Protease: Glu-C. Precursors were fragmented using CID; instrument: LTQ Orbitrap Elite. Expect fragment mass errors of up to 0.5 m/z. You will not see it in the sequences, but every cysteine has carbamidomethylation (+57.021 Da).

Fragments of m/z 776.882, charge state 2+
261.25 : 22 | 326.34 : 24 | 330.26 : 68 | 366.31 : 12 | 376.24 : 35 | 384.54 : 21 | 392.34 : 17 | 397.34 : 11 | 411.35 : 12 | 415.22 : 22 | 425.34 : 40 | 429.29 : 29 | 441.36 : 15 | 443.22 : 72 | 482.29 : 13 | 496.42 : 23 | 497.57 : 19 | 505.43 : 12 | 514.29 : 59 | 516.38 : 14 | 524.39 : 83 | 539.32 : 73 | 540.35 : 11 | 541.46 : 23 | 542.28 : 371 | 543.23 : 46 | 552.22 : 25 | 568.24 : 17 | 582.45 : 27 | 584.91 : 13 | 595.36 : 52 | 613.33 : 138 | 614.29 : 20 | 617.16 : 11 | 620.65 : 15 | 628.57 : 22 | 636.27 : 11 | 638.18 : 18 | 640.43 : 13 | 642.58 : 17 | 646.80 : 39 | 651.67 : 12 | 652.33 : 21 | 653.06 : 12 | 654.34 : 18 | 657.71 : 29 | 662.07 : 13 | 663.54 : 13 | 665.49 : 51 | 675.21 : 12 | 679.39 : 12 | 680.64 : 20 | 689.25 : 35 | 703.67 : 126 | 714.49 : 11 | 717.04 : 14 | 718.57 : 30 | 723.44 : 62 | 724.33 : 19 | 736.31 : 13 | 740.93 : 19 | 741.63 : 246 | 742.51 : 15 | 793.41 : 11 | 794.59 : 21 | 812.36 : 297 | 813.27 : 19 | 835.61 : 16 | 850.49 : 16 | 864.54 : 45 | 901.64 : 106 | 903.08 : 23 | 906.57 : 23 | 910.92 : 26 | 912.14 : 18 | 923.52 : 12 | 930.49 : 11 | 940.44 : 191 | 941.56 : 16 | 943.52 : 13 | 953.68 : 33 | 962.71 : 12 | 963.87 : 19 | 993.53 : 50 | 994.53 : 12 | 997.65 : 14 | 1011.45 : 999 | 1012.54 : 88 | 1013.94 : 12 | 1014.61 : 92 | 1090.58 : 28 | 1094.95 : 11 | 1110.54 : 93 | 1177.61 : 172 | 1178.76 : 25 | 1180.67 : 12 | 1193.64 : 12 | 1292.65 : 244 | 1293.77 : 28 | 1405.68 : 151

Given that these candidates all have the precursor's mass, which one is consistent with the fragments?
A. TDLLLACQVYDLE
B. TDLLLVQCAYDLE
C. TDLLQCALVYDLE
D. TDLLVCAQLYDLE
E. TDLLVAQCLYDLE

Select E (TDLLVAQCLYDLE).

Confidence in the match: 99%
Marked peaks: y2 = 261.25 | b3 = 330.26 | y3 = 376.24 | a4 = 415.22 | b4-H2O = 425.34 | b4 = 443.22 | a5 = 514.29 | b5-H2O = 524.39 | y4 = 539.32 | y4 M+1 = 540.35 | b5 = 542.28 | b5 M+1 = 543.23 | b6-H2O = 595.36 | b6 = 613.33 | b6 M+1 = 614.29 | y5 = 652.33 | b7-H2O = 723.44 | b7 = 741.63 | b7 M+1 = 742.51 | y6 = 812.36 | y6 M+1 = 813.27 | b8 = 901.64 | y7 = 940.44 | y7 M+1 = 941.56 | y8-H2O = 993.53 | y8 = 1011.45 | y8 M+1 = 1012.54 | b9 = 1014.61 | y9 = 1110.54 | b10 = 1177.61 | b10 M+1 = 1178.76 | b11 = 1292.65 | b11 M+1 = 1293.77 | b12 = 1405.68